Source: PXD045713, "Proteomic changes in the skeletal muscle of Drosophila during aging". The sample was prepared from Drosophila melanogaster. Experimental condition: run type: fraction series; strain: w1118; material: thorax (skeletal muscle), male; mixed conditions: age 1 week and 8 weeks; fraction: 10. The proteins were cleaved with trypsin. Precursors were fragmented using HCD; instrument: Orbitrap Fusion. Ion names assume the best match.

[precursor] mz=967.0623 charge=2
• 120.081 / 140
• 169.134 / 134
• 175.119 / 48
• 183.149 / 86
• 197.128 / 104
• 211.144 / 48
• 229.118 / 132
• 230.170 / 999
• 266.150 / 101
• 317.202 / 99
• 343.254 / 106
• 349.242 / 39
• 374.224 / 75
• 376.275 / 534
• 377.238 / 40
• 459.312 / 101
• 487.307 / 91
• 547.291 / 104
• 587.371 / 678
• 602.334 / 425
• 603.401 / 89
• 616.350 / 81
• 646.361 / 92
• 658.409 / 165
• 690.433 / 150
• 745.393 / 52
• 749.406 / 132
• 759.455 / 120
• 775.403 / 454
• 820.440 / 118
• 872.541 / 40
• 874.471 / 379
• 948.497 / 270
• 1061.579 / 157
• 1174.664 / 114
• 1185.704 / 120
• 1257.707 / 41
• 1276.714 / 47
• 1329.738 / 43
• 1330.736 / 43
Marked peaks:
m/z 120.081: Imm-F
m/z 229.118: internal-LD
m/z 230.170: cleaved tag
m/z 317.202: b1
m/z 374.224: b2
m/z 376.275: y1
m/z 459.312: a3
m/z 487.307: b3
m/z 587.371: y3
m/z 602.334: b4
m/z 658.409: y4
m/z 749.406: b5
m/z 759.455: y5
m/z 820.440: b6
m/z 872.541: y6
m/z 948.497: b7
m/z 1061.579: b8
m/z 1174.664: b9
m/z 1257.707: b10-H2O
Leading candidate: (+229.16)-SGLDFAQLLTAPNK(+229.16)
Reliability: very strong, 99%
Formula: C82[13C]8H147N19[15N]2O25
Error: +0.7 ppm
Share of listed intensity explained: 65%
Backbone bonds with an ion: 12 of 13
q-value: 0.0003
Protein's organism: Drosophila melanogaster
Measured neutral mass: 1932.110 Da